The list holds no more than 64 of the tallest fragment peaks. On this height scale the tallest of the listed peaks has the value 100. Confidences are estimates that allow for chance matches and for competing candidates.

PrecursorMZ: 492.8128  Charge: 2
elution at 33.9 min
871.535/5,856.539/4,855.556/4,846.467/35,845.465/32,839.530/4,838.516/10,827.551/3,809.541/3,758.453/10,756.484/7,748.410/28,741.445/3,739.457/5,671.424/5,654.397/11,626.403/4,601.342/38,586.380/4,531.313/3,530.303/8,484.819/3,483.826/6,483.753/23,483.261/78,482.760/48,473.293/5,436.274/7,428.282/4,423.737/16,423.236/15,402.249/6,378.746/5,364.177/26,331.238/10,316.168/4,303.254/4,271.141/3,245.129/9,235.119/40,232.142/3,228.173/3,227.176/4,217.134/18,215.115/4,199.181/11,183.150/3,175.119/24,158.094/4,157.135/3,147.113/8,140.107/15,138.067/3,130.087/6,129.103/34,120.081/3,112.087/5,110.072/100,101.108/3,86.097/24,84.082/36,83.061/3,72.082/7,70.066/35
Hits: {"LLARAEK(prop)K": "40%"}
Precursor neutral mass: 983.611 Da
Peak labels: 147.11: y(1); 331.24: y(2); 531.31: y(4); 758.45: y(6); 871.54: y(7); 436.27: y(7)(2+); 227.18: b(2); 654.40: b(6); 838.52: b(7); 129.10: y(1)-H2O; 130.09: y(1)-NH3; 199.18: a(2); 626.40: a(6); 84.08: imm(K-NH3); 86.10: imm(L/I); 101.11: imm(K); 112.09: imm(R-NH3)

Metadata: The sample was prepared from Homo sapiens. Sample details: strain: U2OS; material: cells (histone gel bands from total extract). Digestion protease: trypsin. Spectra were recorded on Q Exactive HF using HCD fragmentation.